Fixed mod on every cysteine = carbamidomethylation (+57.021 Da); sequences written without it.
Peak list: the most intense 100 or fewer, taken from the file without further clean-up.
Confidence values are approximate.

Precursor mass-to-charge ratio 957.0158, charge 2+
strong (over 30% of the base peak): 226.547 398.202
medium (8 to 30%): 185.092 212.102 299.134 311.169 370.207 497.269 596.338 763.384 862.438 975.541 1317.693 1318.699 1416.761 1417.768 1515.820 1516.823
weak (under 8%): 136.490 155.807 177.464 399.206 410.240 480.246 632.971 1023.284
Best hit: SPNVVVNDIIVSEATVEK (probable)
PTMs: none; Calculated mass: 1912.0153 Da; Error: +0.9 ppm; Intensity explained: 69%; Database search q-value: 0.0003; Measured neutral mass: 1912.017 Da
Peak assignments: 763.38 is y7, 862.44 is y8 +V, 975.54 is y9 +I, 1317.69 is y12 +NDI, 1416.76 is y13 +V, 1515.82 is y14 +V, 185.09 is b2 +SP, 299.13 is b3 +N, 398.20 is b4 +V, 497.27 is b5 +V, 596.34 is b6 +V, 480.25 is b5-NH3, 370.21 is a4, 212.10 is int. PN, 311.17 is int. PNV, 410.24 is int. PNVV, 399.21 is b4 13C, 1318.70 is y12 13C, 1417.77 is y13 13C, 1516.82 is y14 13C

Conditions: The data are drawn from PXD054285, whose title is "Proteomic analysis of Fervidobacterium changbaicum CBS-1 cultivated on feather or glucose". Species: Fervidobacterium changbaicum. Recorded for this sample: strain: CBS-1; genome: CP026721. The peptides result from digestion with trypsin. The data come from Orbitrap Exploris 480.